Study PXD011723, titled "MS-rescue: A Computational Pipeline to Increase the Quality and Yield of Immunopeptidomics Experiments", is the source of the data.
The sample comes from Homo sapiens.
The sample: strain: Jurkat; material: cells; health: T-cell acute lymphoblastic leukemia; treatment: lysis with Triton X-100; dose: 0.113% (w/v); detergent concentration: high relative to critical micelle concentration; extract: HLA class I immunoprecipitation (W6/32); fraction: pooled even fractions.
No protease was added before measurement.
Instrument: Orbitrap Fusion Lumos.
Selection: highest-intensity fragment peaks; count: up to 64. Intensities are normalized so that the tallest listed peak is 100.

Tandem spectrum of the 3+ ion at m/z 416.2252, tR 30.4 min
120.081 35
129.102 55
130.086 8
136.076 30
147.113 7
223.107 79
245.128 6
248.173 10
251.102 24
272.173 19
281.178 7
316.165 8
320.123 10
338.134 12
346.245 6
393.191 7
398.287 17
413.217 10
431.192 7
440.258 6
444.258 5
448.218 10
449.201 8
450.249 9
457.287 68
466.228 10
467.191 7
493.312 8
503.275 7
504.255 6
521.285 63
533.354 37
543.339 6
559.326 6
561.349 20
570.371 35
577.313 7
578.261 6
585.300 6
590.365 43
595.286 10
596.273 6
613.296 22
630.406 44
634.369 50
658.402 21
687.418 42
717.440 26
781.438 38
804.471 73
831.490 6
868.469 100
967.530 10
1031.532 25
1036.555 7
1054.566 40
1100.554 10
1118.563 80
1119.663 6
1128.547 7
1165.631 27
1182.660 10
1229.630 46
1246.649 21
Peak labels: 120.081 Imm-F; 129.102 y1-H2O; 130.086 y1-NH3; 136.076 Imm-Y; 147.113 y1; 320.123 int. SYS-H2O; 338.134 int. SYS; 448.218 b4-H2O; 449.201 b4-NH3; 450.249 y3; 457.287 y4-CH4SO; 466.228 b4; 503.275 y4-H2O; 504.255 y4-NH3; 521.285 y4; 570.371 y5-CH4SO; 585.300 a5; 595.286 b5-H2O; 596.273 b5-NH3; 613.296 b5; 634.369 y5; 717.440 y6-CH4SO; 781.438 y6; 804.471 y7-CH4SO; 868.469 y7; 967.530 y8-CH4SO; 1031.532 y8; 1036.555 b9-CH4SO; 1054.566 y9-CH4SO; 1100.554 b9; 1118.563 y9
Putative IDs:
1. KSYSFIARM(+15.99)K | 99%
Modified residues: oxidation on M9; Chemical formula: C56H91N15O15S; Calculated monoisotopic mass: 1245.6540 Da; Precursor error: -0.2 ppm; Intensity explained: 60%; Backbone bonds with an ion: 8 of 9; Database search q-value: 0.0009; Source protein: Calcium homeostasis endoplasmic reticulum protein (CHERP, Q8IWX8); Taxon: Homo sapiens; Observed mass: 1245.654 Da
Further peaks fit a co-eluting peptide: RLKYPPFAKK [z=3] - 346.245 y3; 398.287 b3; 493.312 y4; 561.349 b4; 590.365 y5; 658.402 b5; 687.418 y6